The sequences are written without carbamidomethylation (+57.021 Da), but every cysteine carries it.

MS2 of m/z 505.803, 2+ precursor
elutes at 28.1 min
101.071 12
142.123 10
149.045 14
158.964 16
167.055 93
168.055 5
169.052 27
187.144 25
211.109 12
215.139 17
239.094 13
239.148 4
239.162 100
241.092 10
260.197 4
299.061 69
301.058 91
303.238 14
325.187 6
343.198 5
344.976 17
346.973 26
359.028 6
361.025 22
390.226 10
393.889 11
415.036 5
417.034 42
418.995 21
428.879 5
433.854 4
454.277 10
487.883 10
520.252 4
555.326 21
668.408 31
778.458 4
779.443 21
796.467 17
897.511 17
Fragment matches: y2+ +LK 260.20 | y4+ +GH 454.28 | y5+ +T 555.33 | y6+ +L 668.41 | y7+ +Q 796.47 | y8+ +T 897.51 | b2+ +IT 215.14 | b3+ +Q 343.20 | y7-H2O+ 778.46 | y7-NH3+ 779.44 | y7-NH3++ 390.23 | b3-H2O+ 325.19 | a2+ 187.14 | immonium Q 101.07
Candidate peptides:
#1 ITQLTGHLK, high
Modifications: none | Elemental formula: C45H79N13O13 | Monoisotopic mass: 1009.5920 Da | Explained intensity: 23% | Bonds covered: 6 of 8 | Protein match: Small ribosomal subunit protein uS15 (rpsO, P72866) | Protein's organism: Synechocystis sp. | Measured neutral mass: 1009.591 Da | Order not shown by the fragments: G6-H7, L8-K9

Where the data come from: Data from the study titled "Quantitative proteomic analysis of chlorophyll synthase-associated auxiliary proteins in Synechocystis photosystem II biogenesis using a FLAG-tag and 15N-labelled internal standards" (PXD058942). The sample was sourced from Synechocystis sp. PCC 6803. Sample conditions: strain: FLAG-ChlG/ΔchlG/ΔhliC; genotype: FLAG-tagged ChlG, chlG deletion, hliC knockout; material: thylakoid membranes; treatment: high light (300 µmol photons m-2 s-1); time: 2 h high light; medium: BG11; extract: anti-FLAG pulldown of FLAG-ChlG complexes. The protease here was trypsin. Instrument used: Q Exactive HF.